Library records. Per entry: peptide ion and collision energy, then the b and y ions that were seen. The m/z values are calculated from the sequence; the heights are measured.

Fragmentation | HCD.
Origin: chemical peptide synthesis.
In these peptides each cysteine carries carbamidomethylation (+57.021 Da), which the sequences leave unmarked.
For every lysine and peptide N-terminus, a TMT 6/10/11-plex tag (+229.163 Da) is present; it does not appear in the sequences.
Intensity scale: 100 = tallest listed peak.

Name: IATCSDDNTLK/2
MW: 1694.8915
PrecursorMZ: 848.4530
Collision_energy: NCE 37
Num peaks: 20
343.254 98 b1
376.276 100 y1
414.291 60 b2
489.360 38 y2
515.339 30 b3
590.407 24 y3
675.370 16 b4
704.450 58 y4
762.402 8 b5
819.477 28 y5
877.429 34 b6
934.504 9 y6
992.456 46 b7
1021.536 15 y7
1106.499 20 b8
1181.567 12 y8
1207.546 15 b9
1282.615 15 y9
1320.630 8 b10
1353.652 29 y10

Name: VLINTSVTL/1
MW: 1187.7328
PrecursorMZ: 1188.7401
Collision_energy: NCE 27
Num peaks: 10
329.239 27 b1
442.323 51 b2
555.407 79 b3
669.450 46 b4
747.425 1 y7
770.497 49 b5
857.529 66 b6
860.509 3 y8
956.598 100 b7
1057.646 59 b8

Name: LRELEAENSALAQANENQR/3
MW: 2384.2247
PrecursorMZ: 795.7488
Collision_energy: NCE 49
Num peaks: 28
175.119 100 y1
250.181 33 b2++
303.178 25 y2
314.703 40 b3++
343.254 56 b1
371.245 14 b4++
417.220 39 y3
435.766 95 b5++
471.285 33 b6++
499.355 25 b2
535.806 58 b7++
546.263 12 y4
592.827 54 b8++
628.398 19 b3
636.343 16 b9++
660.306 16 y5
671.862 4 b10++
731.343 25 y6
741.482 12 b4
859.402 11 y7
870.525 58 b5
930.439 18 y8
941.562 21 b6
1070.604 30 b7
1114.560 5 y10
1184.647 11 b8
1271.679 4 b9
1342.716 2 b10

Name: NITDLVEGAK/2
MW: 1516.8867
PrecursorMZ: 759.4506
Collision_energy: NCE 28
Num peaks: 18
344.213 51 b1
376.276 45 y1
447.313 12 y2
457.297 59 b2
504.334 83 y3
558.345 17 b3
633.377 48 y4
673.372 100 b4
732.445 22 y5
786.456 21 b5
845.529 49 y6
885.524 19 b6
960.556 9 y7
1014.567 19 b7
1061.604 21 y8
1071.588 4 b8
1142.625 7 b9
1174.688 7 y9

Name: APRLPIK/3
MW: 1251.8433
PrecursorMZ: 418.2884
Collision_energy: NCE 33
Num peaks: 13
277.684 100 b3++
293.710 58 y3++
301.207 37 b1
334.226 12 b4++
376.276 60 y1
382.753 4 b5++
428.303 1 y5++
439.295 6 b6++
476.829 25 y6++
489.360 38 y2
554.361 3 b3
586.413 74 y3
699.497 11 y4

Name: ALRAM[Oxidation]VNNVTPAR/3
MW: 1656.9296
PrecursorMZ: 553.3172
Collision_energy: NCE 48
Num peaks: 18
172.108 3 y3++
175.119 100 y1
246.156 5 y2
285.700 29 b3++
301.207 38 b1
321.218 6 b4++
343.209 51 y3
394.736 3 b5++
414.291 31 b2
444.257 26 y4
501.292 6 b7++
543.325 13 y5
558.313 14 b8++
641.430 2 b4
657.368 12 y6
658.371 3 b10++
771.411 15 y7
870.479 6 y8

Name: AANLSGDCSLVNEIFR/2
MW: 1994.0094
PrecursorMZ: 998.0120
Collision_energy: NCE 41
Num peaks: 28
175.119 70 y1
301.207 89 b1
322.187 17 y2
372.244 53 b2
435.271 36 y3
486.287 100 b3
564.314 11 y4
599.371 45 b4
678.357 13 y5
686.403 25 b5
743.425 9 b6
777.425 12 y6
858.452 40 b7
890.509 9 y7
977.541 12 y8
1018.482 14 b8
1105.515 30 b9
1137.572 66 y9
1218.599 12 b10
1252.599 4 y10
1309.620 11 y11
1317.667 4 b11
1396.653 22 y12
1431.710 3 b12
1509.737 9 y13
1623.780 6 y14
1694.817 4 y15
1820.905 2 b15